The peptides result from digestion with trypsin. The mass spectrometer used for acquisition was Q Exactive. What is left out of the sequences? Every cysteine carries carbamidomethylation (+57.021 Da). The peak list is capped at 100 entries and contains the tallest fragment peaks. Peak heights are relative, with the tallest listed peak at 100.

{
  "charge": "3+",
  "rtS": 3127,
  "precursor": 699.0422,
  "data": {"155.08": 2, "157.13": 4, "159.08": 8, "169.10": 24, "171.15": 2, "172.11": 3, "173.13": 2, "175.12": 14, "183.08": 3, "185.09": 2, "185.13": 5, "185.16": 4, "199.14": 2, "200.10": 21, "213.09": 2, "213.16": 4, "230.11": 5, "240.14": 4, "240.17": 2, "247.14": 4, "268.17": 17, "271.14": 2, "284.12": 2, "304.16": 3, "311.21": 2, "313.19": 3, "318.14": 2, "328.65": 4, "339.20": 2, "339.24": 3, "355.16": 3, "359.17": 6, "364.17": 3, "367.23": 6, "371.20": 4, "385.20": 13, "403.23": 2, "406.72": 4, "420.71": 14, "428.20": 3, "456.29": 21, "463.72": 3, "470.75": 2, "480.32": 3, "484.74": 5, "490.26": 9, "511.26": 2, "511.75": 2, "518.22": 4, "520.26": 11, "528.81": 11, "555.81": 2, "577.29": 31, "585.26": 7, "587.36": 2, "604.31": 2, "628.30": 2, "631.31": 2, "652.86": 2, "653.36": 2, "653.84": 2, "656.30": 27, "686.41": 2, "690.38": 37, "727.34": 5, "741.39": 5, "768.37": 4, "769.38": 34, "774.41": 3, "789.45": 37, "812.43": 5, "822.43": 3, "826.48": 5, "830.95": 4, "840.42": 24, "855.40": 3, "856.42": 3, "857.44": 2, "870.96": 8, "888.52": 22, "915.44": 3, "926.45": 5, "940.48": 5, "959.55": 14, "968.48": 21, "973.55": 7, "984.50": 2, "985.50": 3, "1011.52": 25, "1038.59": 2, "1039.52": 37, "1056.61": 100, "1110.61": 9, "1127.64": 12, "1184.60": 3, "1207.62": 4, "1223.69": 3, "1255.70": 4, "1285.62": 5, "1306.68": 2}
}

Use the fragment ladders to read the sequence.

For precursor m/z 699.0422 and charge 3+: neutral mass 2094.105 Da.

In the y series, reading runs from the C-terminus and begins at water plus a proton (19.018):
y1 175.12: +156.10 = R
y2 304.16: +129.04 = E
y3 403.23: +99.07 = V
y4 490.26: +87.03 = S
y5 577.29: +87.03 = S
y6 690.38: +113.09 = L/I
y7 789.45: +99.07 = V
y8 888.52: +99.07 = V
y9 959.55: +71.03 = A
y10 1056.61: +97.06 = P
y11 1127.64: +71.03 = A
y12 1255.70: +128.06 = Q
From: last y ion; to: whole peptide (MH+); difference: 839.41 = a gap, left open

b-ion ladder, read starting at the N-terminus, from a single proton (1.007):
b(n) 359.17: +358.16 = a gap, left open
b(n) 585.26: +226.09 = a mass that would fit E + P
b(n) 656.30: +71.04 = A
b(n) 769.38: +113.08 = L/I
b(n) 840.42: +71.04 = A
b(n) 968.48: +128.06 = Q
b(n) 1039.52: +71.04 = A
b(n) 1207.62: +168.10 = a mass that would fit A + P
b(n) 1306.68: +99.06 = V

Sequence with mass gaps: <358.16><226.09>ALAQAPAVVLSSVER. L is written for L/I.

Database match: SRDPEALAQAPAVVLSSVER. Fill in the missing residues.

- SRD: calculated 358.160, observed 358.16
- PE: calculated 226.095, observed 226.09
The peptide's calculated mass is 2094.107 Da.

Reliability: 0.99
Ion assignments: 1056.61 y10, 789.45 y7, 690.38 y6, 1039.52 b10, 769.38 b7, 577.29 y5, 656.30 b6, 1011.52 a10, 169.10 AP internal, 840.42 b8, 888.52 y8, 968.48 b9, 200.10 AQ internal, 268.17 PAV internal, 420.71 b8++, 959.55 y9, 175.12 y1, 385.20 b7++, 1127.64 y11, 520.26 b10++, 528.81 y10++, 1110.61 y11-NH3, 490.26 y4, 585.26 b5, 367.23 PAVV internal, 359.17 b3, 812.43 a8, 741.39 a7, 185.13 AL internal, 484.74 b9++, 940.48 a9, 185.16 VL-CO internal, 1207.62 b12, 157.13 AL-CO internal, 328.65 b6++, 1255.70 y12, 240.14 APA internal, 213.16 VL internal, 172.11 AQ-CO internal, 480.32 PAVVL internal, 304.16 y2, 313.19 LAQ internal, 271.14 AQA internal, 653.84 b13++, 199.14 VV internal, 171.15 VV-CO internal, 604.31 b12++, 213.09 DP internal, 185.09 DP-CO internal, 339.20 APAV internal, 1306.68 b13, 403.23 y3, 628.30 a6, 1038.59 y10-H2O, 511.75 b10-H2O++ iso1, 511.26 b10-H2O++
Likely interfering peptide: SAAQPDAAYIHFVGVDPALR (3+, m/z 700.03): 159.08 b2, 230.11 b3, 456.29 y4, 826.48 y8, 973.55 y9, 1223.69 y11